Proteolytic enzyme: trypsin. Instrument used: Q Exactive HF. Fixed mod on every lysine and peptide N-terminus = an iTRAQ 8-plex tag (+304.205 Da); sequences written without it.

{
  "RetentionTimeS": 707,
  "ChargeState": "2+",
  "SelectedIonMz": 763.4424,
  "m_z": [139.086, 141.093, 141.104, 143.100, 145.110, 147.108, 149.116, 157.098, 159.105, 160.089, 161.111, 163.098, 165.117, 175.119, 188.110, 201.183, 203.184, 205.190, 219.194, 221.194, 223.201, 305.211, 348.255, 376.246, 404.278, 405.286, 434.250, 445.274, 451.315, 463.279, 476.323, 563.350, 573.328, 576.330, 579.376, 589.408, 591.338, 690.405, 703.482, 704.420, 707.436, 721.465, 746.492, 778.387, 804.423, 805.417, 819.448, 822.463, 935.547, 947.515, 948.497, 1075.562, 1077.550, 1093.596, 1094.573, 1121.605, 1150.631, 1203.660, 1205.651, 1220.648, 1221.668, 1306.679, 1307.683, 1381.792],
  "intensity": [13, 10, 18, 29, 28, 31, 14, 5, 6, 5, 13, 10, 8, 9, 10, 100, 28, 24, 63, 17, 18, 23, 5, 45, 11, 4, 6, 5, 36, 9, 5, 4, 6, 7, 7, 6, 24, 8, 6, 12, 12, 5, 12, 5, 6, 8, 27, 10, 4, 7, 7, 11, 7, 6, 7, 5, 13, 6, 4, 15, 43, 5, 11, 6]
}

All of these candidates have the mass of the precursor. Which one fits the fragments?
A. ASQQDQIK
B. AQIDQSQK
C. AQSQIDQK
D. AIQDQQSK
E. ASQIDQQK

E
Matched b and y ions: 7 for A, 6 for B, 8 for C, 4 for D and 13 for E.

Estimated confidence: 0.99
Peak assignments: {"cleaved tag": 305.211, "a1": 348.255, "b1": 376.246, "b2-H2O": 445.274, "y1": 451.315, "b2": 463.279, "a3": 563.350, "b3-H2O": 573.328, "y2": 579.376, "b3": 591.338, "y3-NH3": 690.405, "b4": 704.420, "y3": 707.436, "b5": 819.448, "y4": 822.463, "y5": 935.547, "b6": 947.515, "b7": 1075.562, "y7": 1150.631}